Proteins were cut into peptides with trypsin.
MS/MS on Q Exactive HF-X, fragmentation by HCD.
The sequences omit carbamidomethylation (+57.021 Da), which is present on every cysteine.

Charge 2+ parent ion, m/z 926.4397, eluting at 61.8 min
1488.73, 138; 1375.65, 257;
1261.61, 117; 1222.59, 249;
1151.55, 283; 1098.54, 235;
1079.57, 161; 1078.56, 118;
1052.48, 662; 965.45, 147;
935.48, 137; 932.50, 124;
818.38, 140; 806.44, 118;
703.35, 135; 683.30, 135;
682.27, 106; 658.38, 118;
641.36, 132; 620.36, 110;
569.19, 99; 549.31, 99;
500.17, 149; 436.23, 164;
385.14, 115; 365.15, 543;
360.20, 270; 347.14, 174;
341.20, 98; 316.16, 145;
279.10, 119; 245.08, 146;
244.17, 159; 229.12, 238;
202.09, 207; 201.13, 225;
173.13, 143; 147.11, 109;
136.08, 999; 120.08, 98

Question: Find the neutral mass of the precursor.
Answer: Neutral mass = 2 × (m/z − 1.00728) = 1850.865 Da.

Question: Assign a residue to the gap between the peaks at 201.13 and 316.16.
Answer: A gap of 115.03 fits aspartate (D), residue mass 115.03.

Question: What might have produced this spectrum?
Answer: SLDEGQAVSFDVEDGQR
Chance of being right: 0.99

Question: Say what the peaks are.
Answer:
120.08: imm(F)
173.13: a2
201.13: b2
316.16: b3
360.20: y3
703.35: y6
818.38: y7
965.45: y8
1052.48: y9
1151.55: y10
1222.59: y11

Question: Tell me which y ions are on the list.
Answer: y3, y6, y7, y8, y9, y10 and y11.

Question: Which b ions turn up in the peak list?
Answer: b2 and b3.

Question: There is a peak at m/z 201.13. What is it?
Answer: m/z 201.13 is b2: the first 2 residues (SL), charge 1+.

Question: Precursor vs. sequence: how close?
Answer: Calculated m/z 926.4214 implies an error of +19.8 ppm.